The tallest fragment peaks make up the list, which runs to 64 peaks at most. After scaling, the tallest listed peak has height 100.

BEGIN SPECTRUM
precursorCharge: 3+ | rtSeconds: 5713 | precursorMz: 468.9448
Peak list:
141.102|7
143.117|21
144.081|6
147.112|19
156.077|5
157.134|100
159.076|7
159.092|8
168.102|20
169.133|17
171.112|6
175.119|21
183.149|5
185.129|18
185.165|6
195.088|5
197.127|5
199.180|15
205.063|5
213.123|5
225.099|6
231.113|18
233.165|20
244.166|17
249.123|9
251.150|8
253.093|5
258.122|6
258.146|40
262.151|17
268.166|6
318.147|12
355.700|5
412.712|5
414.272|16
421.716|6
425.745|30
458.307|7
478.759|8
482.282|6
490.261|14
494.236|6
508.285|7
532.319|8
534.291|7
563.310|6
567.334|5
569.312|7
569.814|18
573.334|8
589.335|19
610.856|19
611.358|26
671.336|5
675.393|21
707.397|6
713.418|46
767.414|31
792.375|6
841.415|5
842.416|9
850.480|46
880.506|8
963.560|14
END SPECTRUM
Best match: AISAVIHGLEGPIK (prob. 99%)
Molecular formula: C64H109N17O18; Error: -0.8 ppm; Share of listed intensity explained: 45%; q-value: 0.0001; Organism: Bdellovibrio bacteriovorus
Interpreted peaks:
147.112,y1
414.272,y4
713.418,y7
850.480,y8
425.745,y8^2
963.560,y9
482.282,y9^2
567.334,y11^2
610.856,y12^2
185.129,b2
157.134,a2
244.166,a3
258.146,int SAV
268.166,int GPI
611.358,y12^2+i

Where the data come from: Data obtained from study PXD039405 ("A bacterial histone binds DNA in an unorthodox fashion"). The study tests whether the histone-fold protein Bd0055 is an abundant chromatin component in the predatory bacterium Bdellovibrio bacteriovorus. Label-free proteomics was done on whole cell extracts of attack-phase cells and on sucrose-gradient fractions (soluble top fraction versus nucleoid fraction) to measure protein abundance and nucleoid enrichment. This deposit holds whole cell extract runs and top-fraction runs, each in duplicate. Protein cleavage by trypsin. Spectra were acquired by HCD fragmentation.